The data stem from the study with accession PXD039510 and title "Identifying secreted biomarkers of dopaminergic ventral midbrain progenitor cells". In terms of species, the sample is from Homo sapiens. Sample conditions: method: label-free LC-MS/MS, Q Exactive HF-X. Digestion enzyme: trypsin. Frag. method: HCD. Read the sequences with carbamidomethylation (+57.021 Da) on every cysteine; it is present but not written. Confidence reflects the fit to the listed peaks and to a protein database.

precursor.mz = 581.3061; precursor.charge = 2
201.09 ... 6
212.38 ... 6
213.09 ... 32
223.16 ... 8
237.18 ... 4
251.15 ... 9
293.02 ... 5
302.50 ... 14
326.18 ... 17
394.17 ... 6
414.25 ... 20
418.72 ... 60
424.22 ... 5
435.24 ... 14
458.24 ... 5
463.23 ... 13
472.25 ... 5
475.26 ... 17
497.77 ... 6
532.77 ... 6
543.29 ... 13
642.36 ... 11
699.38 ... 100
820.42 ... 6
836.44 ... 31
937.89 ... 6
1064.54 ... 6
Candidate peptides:
1. PDIHGVEAPAR, confident
Modified residues: none | Molecular formula: C50H80N16O16 | Precursor mass error: +3.3 ppm | Share of listed intensity explained: 84% | Organism: Homo sapiens | Peptide ends: one end was not made by the enzyme
Annotation:
201.09,EA internal
213.09,b2+
223.16,IH-CO internal
251.15,IH internal
326.18,b3+
414.25,y4+
418.72,y8++
435.24,a4+
463.23,b4+
475.26,y9++
532.77,y10++
543.29,y5+
642.36,y6+
699.38,y7+
836.44,y8+
1064.54,y10+